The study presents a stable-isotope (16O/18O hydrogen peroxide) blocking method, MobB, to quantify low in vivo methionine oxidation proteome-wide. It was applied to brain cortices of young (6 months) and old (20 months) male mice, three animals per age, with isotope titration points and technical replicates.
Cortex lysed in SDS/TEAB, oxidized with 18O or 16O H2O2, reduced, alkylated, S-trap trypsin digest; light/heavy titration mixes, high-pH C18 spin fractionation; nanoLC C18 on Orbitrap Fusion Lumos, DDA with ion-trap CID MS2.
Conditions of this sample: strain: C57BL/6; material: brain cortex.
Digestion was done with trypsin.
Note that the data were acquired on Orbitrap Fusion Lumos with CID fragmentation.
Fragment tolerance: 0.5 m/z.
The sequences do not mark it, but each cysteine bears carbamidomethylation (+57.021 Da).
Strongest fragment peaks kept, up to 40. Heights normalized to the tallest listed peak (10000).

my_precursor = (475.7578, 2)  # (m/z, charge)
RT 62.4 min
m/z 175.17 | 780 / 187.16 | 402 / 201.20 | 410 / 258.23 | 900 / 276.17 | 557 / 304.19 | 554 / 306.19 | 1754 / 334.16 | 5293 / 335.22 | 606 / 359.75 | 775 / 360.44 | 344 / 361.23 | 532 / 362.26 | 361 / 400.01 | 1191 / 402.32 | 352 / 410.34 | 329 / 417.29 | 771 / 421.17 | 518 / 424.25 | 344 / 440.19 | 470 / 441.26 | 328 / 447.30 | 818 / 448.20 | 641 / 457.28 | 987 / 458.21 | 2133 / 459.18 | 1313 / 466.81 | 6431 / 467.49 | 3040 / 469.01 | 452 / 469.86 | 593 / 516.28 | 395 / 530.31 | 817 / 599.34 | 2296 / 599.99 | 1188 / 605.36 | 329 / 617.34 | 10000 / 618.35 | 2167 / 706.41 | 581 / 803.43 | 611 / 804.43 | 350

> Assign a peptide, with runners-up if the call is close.
FWSLLER (confidence 0.99)

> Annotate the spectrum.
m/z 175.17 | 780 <y1> / 187.16 | 402 <?> / 201.20 | 410 <?> / 258.23 | 900 <?> / 276.17 | 557 <?> / 304.19 | 554 <y2> / 306.19 | 1754 <a2> / 334.16 | 5293 <b2> / 335.22 | 606 <?> / 359.75 | 775 <?> / 360.44 | 344 <?> / 361.23 | 532 <?> / 362.26 | 361 <?> / 400.01 | 1191 <?> / 402.32 | 352 <y6^2+> / 410.34 | 329 <?> / 417.29 | 771 <y3> / 421.17 | 518 <b3> / 424.25 | 344 <?> / 440.19 | 470 <?> / 441.26 | 328 <?> / 447.30 | 818 <?> / 448.20 | 641 <?> / 457.28 | 987 <?> / 458.21 | 2133 <?> / 459.18 | 1313 <?> / 466.81 | 6431 <precursor-18^2+> / 467.49 | 3040 <?> / 469.01 | 452 <?> / 469.86 | 593 <?> / 516.28 | 395 <b4-18> / 530.31 | 817 <y4> / 599.34 | 2296 <y5-18> / 599.99 | 1188 <?> / 605.36 | 329 <?> / 617.34 | 10000 <y5> / 618.35 | 2167 <y5 isotope> / 706.41 | 581 <?> / 803.43 | 611 <y6> / 804.43 | 350 <y6 isotope>